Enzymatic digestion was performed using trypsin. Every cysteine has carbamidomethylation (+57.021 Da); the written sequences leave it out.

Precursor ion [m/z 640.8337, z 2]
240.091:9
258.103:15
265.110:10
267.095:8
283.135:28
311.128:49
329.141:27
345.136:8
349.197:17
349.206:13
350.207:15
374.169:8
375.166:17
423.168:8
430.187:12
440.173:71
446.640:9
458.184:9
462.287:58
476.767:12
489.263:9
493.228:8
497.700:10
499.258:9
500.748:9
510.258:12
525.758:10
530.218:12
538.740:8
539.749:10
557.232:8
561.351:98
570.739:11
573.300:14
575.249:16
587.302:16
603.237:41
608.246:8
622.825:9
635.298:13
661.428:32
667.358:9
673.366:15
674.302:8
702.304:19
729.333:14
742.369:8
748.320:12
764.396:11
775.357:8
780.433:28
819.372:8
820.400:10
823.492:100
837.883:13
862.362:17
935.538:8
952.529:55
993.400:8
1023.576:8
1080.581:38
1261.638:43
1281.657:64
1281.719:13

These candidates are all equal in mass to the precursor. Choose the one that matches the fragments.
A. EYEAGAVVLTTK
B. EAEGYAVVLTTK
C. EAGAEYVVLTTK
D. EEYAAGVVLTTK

C.

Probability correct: 99%
Fragment ions:
ion	m/z
y3	349.206
y4	462.287
y5	561.351
y7	823.492
y8	952.529
y8++	476.767
y9	1023.576
y10	1080.581
b3	258.103
b4	329.141
b5	458.184
b8	819.372
b3-H2O	240.091
b4-H2O	311.128
b5-H2O	440.173
b6-H2O	603.237
b7-H2O	702.304
a5	430.187